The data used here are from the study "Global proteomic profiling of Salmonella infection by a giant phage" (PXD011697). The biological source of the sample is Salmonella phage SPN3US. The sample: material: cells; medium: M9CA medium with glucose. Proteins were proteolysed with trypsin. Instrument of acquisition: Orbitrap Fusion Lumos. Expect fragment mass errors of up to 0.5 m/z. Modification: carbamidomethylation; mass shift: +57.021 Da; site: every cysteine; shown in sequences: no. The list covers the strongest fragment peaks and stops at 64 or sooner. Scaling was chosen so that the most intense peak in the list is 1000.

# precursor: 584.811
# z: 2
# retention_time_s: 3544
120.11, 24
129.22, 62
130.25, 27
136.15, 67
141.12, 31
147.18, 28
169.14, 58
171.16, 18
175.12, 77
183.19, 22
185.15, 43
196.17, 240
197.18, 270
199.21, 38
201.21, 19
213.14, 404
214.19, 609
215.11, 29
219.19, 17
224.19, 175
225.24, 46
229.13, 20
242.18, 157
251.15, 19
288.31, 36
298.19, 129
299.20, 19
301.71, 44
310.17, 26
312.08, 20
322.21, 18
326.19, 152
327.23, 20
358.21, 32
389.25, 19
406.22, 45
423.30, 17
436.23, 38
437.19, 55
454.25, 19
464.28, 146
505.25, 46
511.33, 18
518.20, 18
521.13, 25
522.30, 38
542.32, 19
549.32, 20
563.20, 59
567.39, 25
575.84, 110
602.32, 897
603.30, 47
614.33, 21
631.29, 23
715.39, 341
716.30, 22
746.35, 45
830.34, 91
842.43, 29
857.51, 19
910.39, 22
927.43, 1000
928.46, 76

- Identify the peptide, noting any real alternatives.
  QLPDIPVACR [confident, 99%]

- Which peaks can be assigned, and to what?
  175.12  y1 +R
406.22  y3 +AC
505.25  y4 +V
602.32  y5 +P
301.71  y5^2
715.39  y6 +I
358.21  y6^2
830.34  y7 +D
927.43  y8 +P
464.28  y8^2
242.18  b2 +QL
454.25  b4 +PD
567.39  b5 +I
910.39  y8-NH3
224.19  b2-H2O
322.21  b3-NH3
436.23  b4-H2O
437.19  b4-NH3
549.32  b5-H2O
746.35  b7-NH3
214.19  a2
575.84  precursor-H2O^2
603.30  y5 isotope
716.30  y6 isotope
928.46  y8 isotope

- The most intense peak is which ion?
  The signal at m/z 927.43 is annotated y8: the last 8 residues (PDIPVACR), charge 1+.

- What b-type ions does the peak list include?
  b2, b4 and b5.